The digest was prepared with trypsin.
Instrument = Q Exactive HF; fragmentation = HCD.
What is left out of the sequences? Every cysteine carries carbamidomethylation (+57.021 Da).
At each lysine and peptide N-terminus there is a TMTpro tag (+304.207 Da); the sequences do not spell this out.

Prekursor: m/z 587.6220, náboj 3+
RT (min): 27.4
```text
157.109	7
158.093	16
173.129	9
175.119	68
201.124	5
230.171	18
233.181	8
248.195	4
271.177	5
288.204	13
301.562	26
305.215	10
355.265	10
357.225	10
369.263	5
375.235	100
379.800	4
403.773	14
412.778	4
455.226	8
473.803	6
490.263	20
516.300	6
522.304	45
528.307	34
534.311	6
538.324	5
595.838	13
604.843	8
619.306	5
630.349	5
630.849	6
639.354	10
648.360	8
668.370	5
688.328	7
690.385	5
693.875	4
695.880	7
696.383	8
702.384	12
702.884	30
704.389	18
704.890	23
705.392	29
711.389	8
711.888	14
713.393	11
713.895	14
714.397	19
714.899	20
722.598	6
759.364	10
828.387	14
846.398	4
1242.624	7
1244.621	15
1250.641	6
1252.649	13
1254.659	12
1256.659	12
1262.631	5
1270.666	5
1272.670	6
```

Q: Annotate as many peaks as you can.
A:
y1 +R	175.12
y2 +I	288.20
y3 +S	375.24
y4 +D	490.26
y5 +E	619.31
b1++ +K	369.26
y1-H2O	157.11
y1-NH3	158.09
y2-NH3	271.18
y3-H2O	357.23
y6-H3PO4	688.33
y7-H3PO4	759.36
b2-H3PO4++	403.77
tag ion	305.22

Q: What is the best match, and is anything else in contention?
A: KS(ph)AS(ph)EDSIR
Confidence in the match: firm

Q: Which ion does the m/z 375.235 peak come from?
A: m/z 375.235 is y3: the last 3 residues (SIR), charge 1+.

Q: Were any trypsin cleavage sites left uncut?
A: The count is 1, after K1.

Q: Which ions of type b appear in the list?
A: b1.

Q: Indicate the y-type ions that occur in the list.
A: y1, y2, y3, y4 and y5.